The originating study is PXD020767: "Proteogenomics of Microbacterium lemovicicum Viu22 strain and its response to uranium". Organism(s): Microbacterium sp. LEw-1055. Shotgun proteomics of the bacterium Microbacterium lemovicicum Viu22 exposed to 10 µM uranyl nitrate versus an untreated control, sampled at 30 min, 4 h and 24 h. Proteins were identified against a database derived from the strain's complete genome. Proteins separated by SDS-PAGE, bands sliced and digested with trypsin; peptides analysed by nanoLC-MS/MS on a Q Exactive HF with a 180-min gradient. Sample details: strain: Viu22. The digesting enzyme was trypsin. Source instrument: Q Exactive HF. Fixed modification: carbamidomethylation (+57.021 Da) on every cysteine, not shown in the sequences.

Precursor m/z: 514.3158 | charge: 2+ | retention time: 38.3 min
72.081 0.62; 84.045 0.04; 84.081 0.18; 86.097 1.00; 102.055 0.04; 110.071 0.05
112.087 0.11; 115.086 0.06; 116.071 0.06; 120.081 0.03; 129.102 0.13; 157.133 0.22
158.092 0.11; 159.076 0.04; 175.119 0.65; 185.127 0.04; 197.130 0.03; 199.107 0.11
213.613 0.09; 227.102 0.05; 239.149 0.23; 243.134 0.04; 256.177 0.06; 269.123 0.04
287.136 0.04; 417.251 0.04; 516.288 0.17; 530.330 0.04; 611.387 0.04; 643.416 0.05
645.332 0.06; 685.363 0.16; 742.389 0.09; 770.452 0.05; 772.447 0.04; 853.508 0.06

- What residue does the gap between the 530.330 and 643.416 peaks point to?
  A residue mass of 113.084, that of leucine or isoleucine (L/I), matches the observed gap of 113.086.

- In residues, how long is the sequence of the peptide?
  Number of residues: 8.

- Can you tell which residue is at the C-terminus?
  Arginine, i.e. R.

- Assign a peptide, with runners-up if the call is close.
    VRELILER, probability 0.99

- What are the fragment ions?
  y1 = 175.119 | y3 = 417.251 | y4 = 530.330 | y5 = 643.416 | y6 = 772.447 | b2 = 256.177 | b5 = 611.387 | b7 = 853.508 | y1-NH3 = 158.092 | y2-NH3 = 287.136 | b2-NH3 = 239.149 | int(EL) = 243.134 | imm(V) = 72.081 | imm(E-H2O) = 84.045 | imm(L/I) = 86.097 | imm(E) = 102.055 | imm(R-NH3) = 112.087

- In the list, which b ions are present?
  b2, b5 and b7.

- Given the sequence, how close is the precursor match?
  The theoretical value, m/z 514.3166, yields a relative error of -1.5 ppm.

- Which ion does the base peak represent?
  The peak at m/z 86.097 is the ion imm(L/I), which here means the immonium ion of leucine or isoleucine.

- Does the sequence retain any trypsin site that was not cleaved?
  The enzyme failed to cut after R2, giving a count of 1.